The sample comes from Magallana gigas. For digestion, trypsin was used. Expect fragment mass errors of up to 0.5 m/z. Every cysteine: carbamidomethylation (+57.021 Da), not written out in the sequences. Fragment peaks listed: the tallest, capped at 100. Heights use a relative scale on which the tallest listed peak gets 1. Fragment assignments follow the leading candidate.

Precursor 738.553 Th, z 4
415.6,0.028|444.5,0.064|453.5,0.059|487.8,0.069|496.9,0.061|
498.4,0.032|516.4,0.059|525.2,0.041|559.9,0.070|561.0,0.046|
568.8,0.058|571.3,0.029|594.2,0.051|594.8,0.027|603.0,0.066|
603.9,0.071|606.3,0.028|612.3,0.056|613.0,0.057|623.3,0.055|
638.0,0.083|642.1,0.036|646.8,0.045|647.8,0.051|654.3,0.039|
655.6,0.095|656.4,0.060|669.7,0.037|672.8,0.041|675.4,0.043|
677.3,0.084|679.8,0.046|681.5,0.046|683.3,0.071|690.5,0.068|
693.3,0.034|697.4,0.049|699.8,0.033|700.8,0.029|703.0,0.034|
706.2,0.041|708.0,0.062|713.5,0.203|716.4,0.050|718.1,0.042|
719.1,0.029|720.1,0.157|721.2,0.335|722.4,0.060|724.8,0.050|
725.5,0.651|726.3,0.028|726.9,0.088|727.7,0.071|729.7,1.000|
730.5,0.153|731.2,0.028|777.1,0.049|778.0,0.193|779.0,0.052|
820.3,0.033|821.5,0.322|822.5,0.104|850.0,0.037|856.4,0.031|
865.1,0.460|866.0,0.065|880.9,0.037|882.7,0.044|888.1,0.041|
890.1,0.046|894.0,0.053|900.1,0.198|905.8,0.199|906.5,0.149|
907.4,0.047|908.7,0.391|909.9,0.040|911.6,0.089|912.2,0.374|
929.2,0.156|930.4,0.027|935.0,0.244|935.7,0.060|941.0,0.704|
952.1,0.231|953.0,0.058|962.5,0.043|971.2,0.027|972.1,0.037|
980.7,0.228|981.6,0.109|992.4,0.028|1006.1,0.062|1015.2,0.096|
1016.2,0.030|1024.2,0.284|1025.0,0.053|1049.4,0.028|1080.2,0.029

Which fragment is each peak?
713.5 [y13++], 778.0 [y14++], 908.7 [y17++], 952.1 [y18++], 1024.2 [y20++], 941.0 [y27+++], 1049.4 [b10+], 821.5 [y15++ or b16++], 865.1 [y16++ or b17++], 980.7 [y19++ or b20++]

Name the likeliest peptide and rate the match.
MSADRESQSGSSSSEDSGSSESKDEQEK, probability 99%

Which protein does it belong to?
Stress-70 protein, mitochondrial (CGI_10016162, K1P9D0), residues 671 to 698; the same sequence is also encoded elsewhere (other genes: 7).

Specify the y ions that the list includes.
y13, y14, y17, y18, y20 and y27.